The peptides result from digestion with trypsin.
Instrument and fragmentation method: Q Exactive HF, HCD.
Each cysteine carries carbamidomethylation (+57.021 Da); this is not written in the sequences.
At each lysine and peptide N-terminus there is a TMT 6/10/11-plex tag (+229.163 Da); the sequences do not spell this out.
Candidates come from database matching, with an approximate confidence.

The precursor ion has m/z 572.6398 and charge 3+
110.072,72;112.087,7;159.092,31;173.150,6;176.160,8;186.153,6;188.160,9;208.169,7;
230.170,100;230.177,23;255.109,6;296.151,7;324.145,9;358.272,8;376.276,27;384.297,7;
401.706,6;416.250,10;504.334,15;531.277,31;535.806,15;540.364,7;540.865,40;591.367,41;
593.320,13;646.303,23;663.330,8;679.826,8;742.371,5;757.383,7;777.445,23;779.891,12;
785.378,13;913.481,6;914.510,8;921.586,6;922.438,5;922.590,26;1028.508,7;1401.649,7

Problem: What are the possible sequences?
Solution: WDDRHWSQK 99%

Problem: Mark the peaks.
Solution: 110.072 H immonium, 112.087 R-NH3 immonium, 159.092 W immonium, 230.170 intact tag, 296.151 internal-HW-CO, 324.145 internal-HW, 376.276 y(1), 401.706 b(4)^2+, 416.250 b(1), 504.334 y(2), 531.277 b(2), 535.806 y(6)^2+, 591.367 y(3), 593.320 y(7)^2+, 646.303 b(3), 777.445 y(4), 785.378 b(4)-NH3, 914.510 y(5), 922.438 b(5)-NH3

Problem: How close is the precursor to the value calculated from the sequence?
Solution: Error in ppm: +1.8 (calculated m/z 572.6388).

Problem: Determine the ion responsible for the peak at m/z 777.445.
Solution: m/z 777.445, ion y(4), the last 4 residues (WSQK), charge 1+.

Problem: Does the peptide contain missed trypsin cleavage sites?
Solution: 1 altogether: after R4.